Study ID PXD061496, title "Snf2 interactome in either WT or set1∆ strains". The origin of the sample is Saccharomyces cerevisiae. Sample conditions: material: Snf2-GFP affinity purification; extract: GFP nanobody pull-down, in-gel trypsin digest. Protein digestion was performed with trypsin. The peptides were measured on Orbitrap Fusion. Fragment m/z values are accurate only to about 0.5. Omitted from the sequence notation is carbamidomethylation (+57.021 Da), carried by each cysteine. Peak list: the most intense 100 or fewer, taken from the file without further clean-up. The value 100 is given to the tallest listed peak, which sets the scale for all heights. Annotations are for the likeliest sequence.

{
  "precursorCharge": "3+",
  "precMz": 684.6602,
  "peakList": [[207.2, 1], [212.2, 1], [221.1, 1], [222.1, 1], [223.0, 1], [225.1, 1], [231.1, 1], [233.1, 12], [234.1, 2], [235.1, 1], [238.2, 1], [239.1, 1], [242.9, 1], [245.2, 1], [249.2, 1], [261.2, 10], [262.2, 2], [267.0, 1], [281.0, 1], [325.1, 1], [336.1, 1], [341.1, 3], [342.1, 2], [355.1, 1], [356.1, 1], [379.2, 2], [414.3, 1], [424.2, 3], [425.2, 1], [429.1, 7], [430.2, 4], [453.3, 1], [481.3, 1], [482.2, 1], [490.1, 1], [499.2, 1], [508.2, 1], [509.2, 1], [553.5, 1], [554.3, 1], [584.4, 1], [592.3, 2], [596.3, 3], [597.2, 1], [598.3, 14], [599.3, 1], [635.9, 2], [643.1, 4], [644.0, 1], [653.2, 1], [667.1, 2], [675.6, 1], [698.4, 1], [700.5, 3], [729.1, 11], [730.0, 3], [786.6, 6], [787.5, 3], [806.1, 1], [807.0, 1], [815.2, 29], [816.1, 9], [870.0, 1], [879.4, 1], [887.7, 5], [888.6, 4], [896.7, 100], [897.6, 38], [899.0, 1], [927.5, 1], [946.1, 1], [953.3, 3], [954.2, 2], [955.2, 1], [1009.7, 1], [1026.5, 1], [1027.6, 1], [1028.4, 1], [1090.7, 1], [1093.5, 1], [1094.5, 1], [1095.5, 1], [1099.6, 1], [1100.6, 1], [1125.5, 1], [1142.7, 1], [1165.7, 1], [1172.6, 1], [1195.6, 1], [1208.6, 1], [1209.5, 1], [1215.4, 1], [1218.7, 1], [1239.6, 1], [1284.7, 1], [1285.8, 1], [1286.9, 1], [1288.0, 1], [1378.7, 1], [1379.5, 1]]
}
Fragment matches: 643.1 is y13++, 429.1 is y13+++, 700.5 is y14++ +N[Deamidated], 729.1 is y15++ +G, 786.6 is y16++ +D, 815.2 is y17++ +G, 896.7 is y18++ +Y, 598.3 is y18+++, 261.2 is b2 +FL, 424.2 is b3 +Y, 596.3 is b5 +GD, 233.1 is a2, 425.2 is b3 isotope, 597.2 is b5 isotope
Peptide: FLYGDGN[Deamidated]GKGDNDNGLGPLK
Estimated confidence: 70%
Other candidates: FLYGDGNGKGDN[Deamidated]DNGLGPLK [10%]; FLYGDGNGKGDNDN[Deamidated]GLGPLK [10%]
The site of the modification is ambiguous.
Source protein: SWI/SNF complex subunit SWI3 (SWI3, P32591); Residues: 574-593; Observed mass: 2050.959 Da